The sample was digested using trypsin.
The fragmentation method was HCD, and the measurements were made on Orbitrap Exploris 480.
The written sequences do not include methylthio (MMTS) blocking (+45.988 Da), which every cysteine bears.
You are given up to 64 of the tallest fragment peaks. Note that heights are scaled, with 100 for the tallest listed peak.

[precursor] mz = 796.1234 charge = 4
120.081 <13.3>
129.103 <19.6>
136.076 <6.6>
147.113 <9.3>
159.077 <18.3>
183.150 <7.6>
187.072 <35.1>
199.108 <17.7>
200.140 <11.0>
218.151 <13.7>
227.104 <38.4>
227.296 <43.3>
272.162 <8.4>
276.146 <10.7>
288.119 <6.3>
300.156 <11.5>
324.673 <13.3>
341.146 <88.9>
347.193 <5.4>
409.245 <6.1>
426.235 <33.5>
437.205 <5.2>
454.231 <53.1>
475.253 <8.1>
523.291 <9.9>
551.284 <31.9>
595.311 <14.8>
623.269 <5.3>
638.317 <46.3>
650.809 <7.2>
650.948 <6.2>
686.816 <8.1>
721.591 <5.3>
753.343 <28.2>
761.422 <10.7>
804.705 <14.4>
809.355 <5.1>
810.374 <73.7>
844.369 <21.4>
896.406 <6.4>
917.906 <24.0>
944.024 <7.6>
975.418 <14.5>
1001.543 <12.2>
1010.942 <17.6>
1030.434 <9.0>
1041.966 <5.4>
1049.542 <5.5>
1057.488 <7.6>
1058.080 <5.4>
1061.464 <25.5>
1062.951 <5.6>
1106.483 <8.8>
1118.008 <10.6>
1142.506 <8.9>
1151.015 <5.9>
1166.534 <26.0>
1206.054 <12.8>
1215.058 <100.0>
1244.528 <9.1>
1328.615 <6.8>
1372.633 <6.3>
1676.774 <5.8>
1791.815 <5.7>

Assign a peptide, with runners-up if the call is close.
DAIPENLPPLTADFAEDKDVCKN[Deamidated]YQEAK (high)

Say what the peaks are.
120.081 [imm. F], 129.103 [y1-H2O], 136.076 [imm. Y], 147.113 [y1], 159.077 [a2], 187.072 [b2], 199.108 [PE-CO internal], 200.140 [y2-H2O], 218.151 [y2], 227.104 [PE internal], 272.162 [a3], 288.119 [TAD internal], 300.156 [b3], 341.146 [PEN internal], 347.193 [y3], 409.245 [PPLT internal], 454.231 [IPEN internal], 475.253 [y4], 551.284 [PENLP internal], 595.311 [PPLTAD internal], 623.269 [b6-NH3], 638.317 [y5], 686.816 [y11^2], 753.343 [y6], 810.374 [b22^3], 844.369 [y14^2], 917.906 [y15^2], 975.418 [y16^2], 1010.942 [y17^2], 1030.434 [y8], 1061.464 [y18^2], 1118.008 [y19^2], 1142.506 [b21-NH3^2], 1151.015 [b21^2], 1166.534 [y20^2], 1206.054 [b22-H2O^2], 1215.058 [b22^2], 1244.528 [y10], 1328.615 [y23^2], 1372.633 [y11]

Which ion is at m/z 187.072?
The peak at m/z 187.072 is the ion b2, which here means the first 2 residues (DA), charge 1+.

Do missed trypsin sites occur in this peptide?
The number of missed sites is 2: after K18 and K22.

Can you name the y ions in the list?
y1, y2, y3, y4, y5, y6, y8, y10, y11, y14, y15, y16, y17, y18, y19, y20 and y23.